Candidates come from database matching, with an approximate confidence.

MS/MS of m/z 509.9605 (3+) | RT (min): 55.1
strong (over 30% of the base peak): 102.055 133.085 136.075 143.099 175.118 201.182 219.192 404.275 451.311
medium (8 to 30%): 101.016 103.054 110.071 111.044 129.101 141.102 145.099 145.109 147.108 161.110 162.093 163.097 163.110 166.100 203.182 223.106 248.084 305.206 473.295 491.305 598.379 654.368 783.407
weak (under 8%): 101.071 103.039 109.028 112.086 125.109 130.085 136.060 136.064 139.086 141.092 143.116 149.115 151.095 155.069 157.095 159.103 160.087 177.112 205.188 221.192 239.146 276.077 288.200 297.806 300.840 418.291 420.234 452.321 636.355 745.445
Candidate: [iTRAQ8plex]-VSYEFFK[iTRAQ8plex] (0.99)
PTMs: an iTRAQ 8-plex tag on the N-terminus and an iTRAQ 8-plex tag on K7
Mass error: +0.2 ppm
Intensity explained: 38%
Bonds covered: 6 of 6
Protein: ACP53C14B (Acp53C14b, Q6GUS0)
Protein positions: 85-91
Organism: Drosophila melanogaster
Observed mass: 1526.860 Da
Order taken from the database: none
Explained peaks: imm. E (102.055) | imm. Y (136.075) | cleaved tag (305.206) | b1 (404.275) | y1 (451.311) | b2-H2O (473.295) | b2 (491.305) | y2 (598.379) | b3-H2O (636.355) | b3 (654.368) | y3 (745.445) | b4 (783.407)

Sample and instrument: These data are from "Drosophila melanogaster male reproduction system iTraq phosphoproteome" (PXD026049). Species: Drosophila melanogaster. Sample conditions: material: male reproductive system (testis, accessory gland, ejaculatory duct, ejaculatory bulb); extract: TiO2 phosphopeptide enrichment; mixed conditions: Wolbachia wMel-infected and uninfected males, 3 replicates each. The proteins had been digested by trypsin. The spectra come from Q Exactive HF, and fragmentation was by HCD.